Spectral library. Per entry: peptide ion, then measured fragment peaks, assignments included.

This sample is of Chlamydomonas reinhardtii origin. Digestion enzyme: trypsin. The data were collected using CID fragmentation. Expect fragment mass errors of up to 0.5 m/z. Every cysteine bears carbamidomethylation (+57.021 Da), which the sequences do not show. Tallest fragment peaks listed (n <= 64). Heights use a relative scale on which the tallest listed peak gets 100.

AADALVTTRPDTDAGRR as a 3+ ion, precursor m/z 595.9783
338.2 ... 10
355.2 ... 8
357.1 ... 9
414.2 ... 8 <a5>
459.4 ... 9 <y4>
496.4 ... 8
510.3 ... 17
512.2 ... 8
519.3 ... 9
524.4 ... 8
531.1 ... 19
531.7 ... 9
537.6 ... 9
539.4 ... 10
543.1 ... 8
548.9 ... 19
550.3 ... 14
553.4 ... 8
557.5 ... 10
559.6 ... 16
560.7 ... 17
563.0 ... 14
564.0 ... 18
565.1 ... 10
567.3 ... 13
568.5 ... 12
569.5 ... 10
572.3 ... 15
573.4 ... 18
575.1 ... 8
576.2 ... 14
577.1 ... 21
578.0 ... 100
579.0 ... 33
580.2 ... 19
581.4 ... 18
582.5 ... 16
583.5 ... 26
584.4 ... 22
585.3 ... 15
586.4 ... 67
587.3 ... 43
614.3 ... 14
623.5 ... 32 <y11 2+>
634.5 ... 11
642.1 ... 8 <b7>
663.9 ... 16
672.9 ... 49 <y12 2+>
675.5 ... 8 <y6>
683.0 ... 13
686.1 ... 10
690.6 ... 45
702.4 ... 10
707.8 ... 16
712.3 ... 95
714.8 ... 8
729.5 ... 27 <y13 2+>
741.3 ... 8
742.6 ... 18
764.6 ... 8
769.6 ... 10
771.0 ... 24
815.4 ... 8
822.6 ... 19 <y15 2+>
P(correct): 0.99

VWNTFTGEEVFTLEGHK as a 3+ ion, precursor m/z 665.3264
258.1 ... 2 <a2>
286.1 ... 8 <b2>
400.2 ... 1 <b3>
501.3 ... 2 <b4>
623.6 ... 3 <y11 2+>
626.7 ... 5
632.4 ... 3 <y16 3+>
648.3 ... 2 <b5>
653.5 ... 1
656.4 ... 1
674.0 ... 1
684.4 ... 1 <y6>
747.4 ... 7 <y13 2+>
748.0 ... 6
780.9 ... 33
782.1 ... 2
789.2 ... 2
797.9 ... 7 <y14 2+>
798.5 ... 9
831.4 ... 2 <y7>
832.5 ... 1 <y7 M+1>
837.6 ... 1
846.1 ... 26 <y15-H2O 2+>
847.0 ... 6
855.2 ... 100 <y15 2+>
939.2 ... 2 <y16-H2O 2+>
940.0 ... 1
948.1 ... 8 <y16 2+>
948.9 ... 1
P(correct): 0.99

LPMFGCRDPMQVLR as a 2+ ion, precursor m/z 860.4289
357.2 ... 1
456.2 ... 1
488.3 ... 1
610.6 ... 2
660.3 ... 1
667.4 ... 2
690.0 ... 2 <y11 2+>
716.8 ... 1
725.5 ... 1
726.4 ... 3 <y6-NH3>
737.9 ... 1
743.4 ... 100 <y6>
744.4 ... 23 <y6 M+1>
755.6 ... 3 <y12 2+>
795.5 ... 4
796.7 ... 1
803.8 ... 2
804.6 ... 1
806.1 ... 4
815.0 ... 3
820.5 ... 1
828.4 ... 1
830.5 ... 2
838.0 ... 1
839.4 ... 2
840.4 ... 3 <y7-H2O>
841.5 ... 2
842.6 ... 4
843.5 ... 4
847.4 ... 1
848.4 ... 1
851.6 ... 18 <precursor-H2O 2+>
852.6 ... 3
880.4 ... 3
886.4 ... 1
905.5 ... 4
906.4 ... 2
959.4 ... 4 <b8-H2O>
960.4 ... 8 <b8-NH3>
961.3 ... 2 <b8-NH3 M+1>
977.4 ... 88 <b8>
978.4 ... 29 <b8 M+1>
1205.6 ... 2
1214.6 ... 3 <y10-NH3>
1215.6 ... 1 <y10-NH3 M+1>
1333.7 ... 2 <b11>
1361.7 ... 2 <y11-NH3>
1362.7 ... 2 <y11-NH3 M+1>
1432.7 ... 1
1492.7 ... 1
1517.8 ... 2
1518.8 ... 1
1545.8 ... 6 <b13>
1546.8 ... 4 <b13 M+1>
1563.8 ... 1
P(correct): 0.99

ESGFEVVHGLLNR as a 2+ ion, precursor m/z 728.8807
375.2 ... 6
402.4 ... 7 <y3>
403.2 ... 7 <b4-H2O>
515.5 ... 6 <y4>
532.3 ... 13 <b5-H2O>
550.4 ... 4 <b5>
551.5 ... 7
570.4 ... 4
572.5 ... 43 <y5>
573.5 ... 15 <y5 M+1>
592.5 ... 5
603.4 ... 4
604.4 ... 4
620.9 ... 7 <y11 2+>
621.6 ... 13
631.4 ... 13 <b6-H2O>
632.4 ... 5 <b6-H2O M+1>
633.9 ... 5
643.2 ... 5
643.9 ... 6
649.4 ... 6 <b6>
664.4 ... 10 <y12 2+>
665.1 ... 10
677.3 ... 4
685.3 ... 4
693.5 ... 4
694.6 ... 11
699.3 ... 6
701.4 ... 5
702.2 ... 4
703.2 ... 8
709.5 ... 61 <y6>
710.6 ... 33 <y6 M+1>
711.5 ... 41
712.5 ... 10
714.6 ... 4
716.5 ... 5
719.9 ... 100 <precursor-H2O 2+>
720.5 ... 98
748.4 ... 5 <b7>
760.5 ... 6
771.6 ... 4
783.3 ... 4
801.7 ... 5
807.8 ... 5
808.5 ... 40 <y7>
809.5 ... 19 <y7 M+1>
810.5 ... 4
837.1 ... 4
839.5 ... 4
857.5 ... 4 <a8>
867.5 ... 8 <b8-H2O>
868.4 ... 4 <b8-H2O M+1>
885.4 ... 16 <b8>
886.5 ... 9 <b8 M+1>
888.4 ... 10
889.4 ... 7
897.1 ... 6
907.5 ... 20 <y8>
908.6 ... 11 <y8 M+1>
971.8 ... 4
1036.6 ... 11 <y9>
1037.6 ... 9 <y9 M+1>
1055.5 ... 5 <b10>
P(correct): 0.99

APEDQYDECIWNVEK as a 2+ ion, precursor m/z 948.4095
342.3 ... 16
375.4 ... 11 <y3>
413.4 ... 19 <b4>
470.5 ... 11
489.5 ... 40 <y4>
490.4 ... 12 <y4 M+1>
541.5 ... 19 <b5>
633.4 ... 9
658.6 ... 10
659.6 ... 8
675.6 ... 89 <y5>
676.6 ... 42 <y5 M+1>
686.5 ... 10 <b6-H2O>
687.4 ... 9
704.5 ... 22 <b6>
705.5 ... 9 <b6 M+1>
748.5 ... 16
788.7 ... 26 <y6>
789.6 ... 12 <y6 M+1>
802.5 ... 9 <b7-NH3>
810.9 ... 9
811.7 ... 11
819.5 ... 38 <b7>
820.5 ... 18 <b7 M+1>
904.8 ... 13
913.2 ... 99 <y14 2+>
914.1 ... 22
930.6 ... 17 <b8-H2O or y7-H2O>
931.5 ... 28 <b8-NH3 or y7-NH3>
1059.6 ... 12 <y8-H2O>
1077.7 ... 60 <y8>
1078.6 ... 38 <y8 M+1>
1079.6 ... 12
1108.5 ... 12 <b9>
1192.7 ... 100 <y9>
1193.6 ... 74 <y9 M+1>
1194.6 ... 22
1203.6 ... 11 <b10-H2O>
1204.6 ... 10
1221.6 ... 41 <b10>
1222.6 ... 29 <b10 M+1>
1355.7 ... 96 <y10>
1356.7 ... 67 <y10 M+1>
1357.6 ... 25
1407.6 ... 22 <b11>
1408.6 ... 21 <b11 M+1>
1466.7 ... 17 <y11-NH3>
1467.7 ... 13 <y11-NH3 M+1>
1483.7 ... 30 <y11>
1484.7 ... 26 <y11 M+1>
1485.6 ... 11
1521.6 ... 12 <b12>
1522.6 ... 13 <b12 M+1>
1598.7 ... 36 <y12>
1599.7 ... 37 <y12 M+1>
1600.7 ... 15
1603.7 ... 9 <b13-NH3>
1620.7 ... 19 <b13>
1621.7 ... 20 <b13 M+1>
1622.7 ... 10
1727.8 ... 17 <y13>
1728.7 ... 17 <y13 M+1>
1749.7 ... 10 <b14>
1750.7 ... 13 <b14 M+1>
P(correct): 0.99

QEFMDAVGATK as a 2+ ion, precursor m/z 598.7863
300.1 ... 3
376.2 ... 13 <y4>
385.2 ... 4
388.1 ... 4 <b3-NH3>
413.2 ... 3
441.3 ... 3
443.2 ... 5
470.4 ... 6
475.3 ... 4 <y5>
482.2 ... 2
484.2 ... 14
486.2 ... 3
500.4 ... 2
502.3 ... 2
514.8 ... 3
519.1 ... 2 <b4-NH3>
530.2 ... 2
534.5 ... 2
546.3 ... 7 <y6>
547.3 ... 2 <y6 M+1>
564.2 ... 2
565.2 ... 2
567.5 ... 4
568.3 ... 4
571.4 ... 2
576.8 ... 29
577.7 ... 5
579.2 ... 5
581.3 ... 21
582.3 ... 9
584.4 ... 3
586.3 ... 18
587.2 ... 5
589.9 ... 100 <precursor-H2O 2+>
590.7 ... 21
592.6 ... 5
613.3 ... 7
633.0 ... 2
634.1 ... 4 <b5-NH3>
661.3 ... 11 <y7>
662.3 ... 3 <y7 M+1>
699.4 ... 2
705.2 ... 7 <b6-NH3>
706.2 ... 3 <b6-NH3 M+1>
715.3 ... 8
726.4 ... 2
742.2 ... 4
786.4 ... 14
792.4 ... 4 <y8>
793.4 ... 3
804.3 ... 6 <b7-NH3>
805.2 ... 3 <b7-NH3 M+1>
812.6 ... 8
813.5 ... 4
855.3 ... 3
864.5 ... 2
881.5 ... 2
899.5 ... 2
932.4 ... 2 <b9-NH3>
939.5 ... 6 <y9>
940.5 ... 3 <y9 M+1>
984.4 ... 5
1014.5 ... 3
1085.5 ... 2
P(correct): 0.99